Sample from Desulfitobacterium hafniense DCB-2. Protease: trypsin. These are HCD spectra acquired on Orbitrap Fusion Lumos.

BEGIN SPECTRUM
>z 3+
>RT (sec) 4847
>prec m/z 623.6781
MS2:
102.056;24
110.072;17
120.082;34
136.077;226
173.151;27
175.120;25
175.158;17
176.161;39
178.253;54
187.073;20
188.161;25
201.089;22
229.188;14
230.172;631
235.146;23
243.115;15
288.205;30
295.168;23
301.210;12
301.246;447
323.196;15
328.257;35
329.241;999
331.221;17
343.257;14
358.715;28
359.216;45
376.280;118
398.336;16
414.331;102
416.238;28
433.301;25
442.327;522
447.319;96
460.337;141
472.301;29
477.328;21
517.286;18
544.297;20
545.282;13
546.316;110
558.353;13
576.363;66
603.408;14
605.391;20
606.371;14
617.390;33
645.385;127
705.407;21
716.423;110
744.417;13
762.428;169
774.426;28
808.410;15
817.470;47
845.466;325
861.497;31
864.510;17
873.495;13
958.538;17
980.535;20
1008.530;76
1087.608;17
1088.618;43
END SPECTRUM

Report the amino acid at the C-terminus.
Lysine [K].

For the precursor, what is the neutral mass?
1868.012 Da = 3 × (m/z − 1.00728).

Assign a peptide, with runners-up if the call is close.
[TMT6plex]-TTNVAEYVGEEAK[TMT6plex]
Est. probability: 99%
Also possible: none close

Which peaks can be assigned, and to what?
m/z 230.172: intact tag
m/z 845.466: b6
m/z 136.077: immonium Y
m/z 762.428: y5
m/z 645.385: b4
m/z 376.280: y1
m/z 716.423: b5
m/z 546.316: b3
m/z 447.319: y2
m/z 1008.530: b7
m/z 576.363: y3
m/z 817.470: a6
m/z 617.390: a4
m/z 861.497: y6
m/z 102.056: immonium E
m/z 705.407: y4
m/z 980.535: a7
m/z 331.221: b1
m/z 558.353: y3-H2O
m/z 744.417: y5-H2O

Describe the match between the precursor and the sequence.
The calculated value is m/z 623.6717, and the resulting error is +10.2 ppm.

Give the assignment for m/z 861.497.
m/z 861.497 = y6; the last 6 residues (VGEEAK), charge 1+.

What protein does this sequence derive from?
Adenylosuccinate lyase (Dhaf_1473, B8FP00), residues 74 to 86.